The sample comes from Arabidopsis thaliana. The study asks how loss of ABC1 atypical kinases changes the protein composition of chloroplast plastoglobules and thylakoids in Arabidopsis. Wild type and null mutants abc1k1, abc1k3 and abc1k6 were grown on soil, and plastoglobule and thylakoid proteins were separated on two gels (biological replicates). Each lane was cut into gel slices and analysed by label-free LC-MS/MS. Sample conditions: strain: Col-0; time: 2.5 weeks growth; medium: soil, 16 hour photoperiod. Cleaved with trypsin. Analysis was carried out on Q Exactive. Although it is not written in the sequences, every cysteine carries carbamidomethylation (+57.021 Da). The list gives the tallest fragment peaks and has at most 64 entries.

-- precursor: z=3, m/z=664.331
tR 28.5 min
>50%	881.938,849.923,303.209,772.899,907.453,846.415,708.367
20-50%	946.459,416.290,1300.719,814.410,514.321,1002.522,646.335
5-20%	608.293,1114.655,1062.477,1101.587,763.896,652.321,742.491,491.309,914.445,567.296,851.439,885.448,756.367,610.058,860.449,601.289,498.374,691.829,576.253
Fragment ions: [(303.209, "y(3)"), (416.290, "y(4)"), (742.491, "y(7)"), (1114.655, "y(10)"), (1300.719, "y(12)"), (772.899, "y(14)(2+)"), (846.415, "y(15)(2+)"), (881.938, "y(16)(2+)"), (946.459, "y(17)(2+)"), (491.309, "y(9)-H2O(2+)"), (763.896, "y(14)-H2O(2+)")]
Best hit: VEAM(ox)EDGEDEKNIVIVGK
Est. probability: 0.99
PTMs: oxidation on M4 | Elemental formula: C83H139N21O33S | Matched intensity: 49% | Bond coverage: 9 of 17 | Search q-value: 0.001 | Order not fixed by the main ion series: E5-D6, G7-E8, D9-K11, N12-V14, V16-K18